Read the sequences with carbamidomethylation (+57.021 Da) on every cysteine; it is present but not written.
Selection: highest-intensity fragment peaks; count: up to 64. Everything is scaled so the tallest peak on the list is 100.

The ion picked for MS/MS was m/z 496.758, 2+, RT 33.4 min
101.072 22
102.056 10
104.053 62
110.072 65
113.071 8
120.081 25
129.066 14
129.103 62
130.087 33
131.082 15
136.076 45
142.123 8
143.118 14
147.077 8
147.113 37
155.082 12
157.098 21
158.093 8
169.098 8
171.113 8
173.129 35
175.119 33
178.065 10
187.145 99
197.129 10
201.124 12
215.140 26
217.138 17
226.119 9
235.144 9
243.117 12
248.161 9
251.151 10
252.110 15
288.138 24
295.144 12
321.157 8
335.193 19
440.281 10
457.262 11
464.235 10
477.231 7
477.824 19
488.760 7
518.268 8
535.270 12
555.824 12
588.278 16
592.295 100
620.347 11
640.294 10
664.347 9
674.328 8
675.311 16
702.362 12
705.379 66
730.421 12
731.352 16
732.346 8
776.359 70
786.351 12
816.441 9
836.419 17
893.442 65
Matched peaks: 147.113 = y_1 +K, 248.161 = y_2 +T, 335.193 = y_3 +S, 464.235 = y_4 +E, 535.270 = y_5 +A, 592.295 = y_6 +G, 705.379 = y_7 +L, 836.419 = y_8 +M, 893.442 = y_9 +G, 157.098 = b_2 +VG, 288.138 = b_3 +M, 130.087 = y_1-NH3, 129.103 = a_2, 102.056 = Imm-E, 104.053 = Imm-M
Sequence: VGMLGAESTK, probability 99%
Modifications: none
Molecular formula: C41H73N11O15S
Calculated monoisotopic mass: 991.5008 Da
Share of listed intensity explained: 39%
Bonds covered: 9 of 9
Source protein: DNA topoisomerase 2-beta (TOP2B, Q02880)
Residues: 1059-1068
Protein's organism: Homo sapiens
Residues the ladder does not order: none

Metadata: In terms of species, the sample is from Homo sapiens. Sample conditions: material: bladder tissue; method: LC-MS/MS, Q Exactive HF. Fragmented by HCD.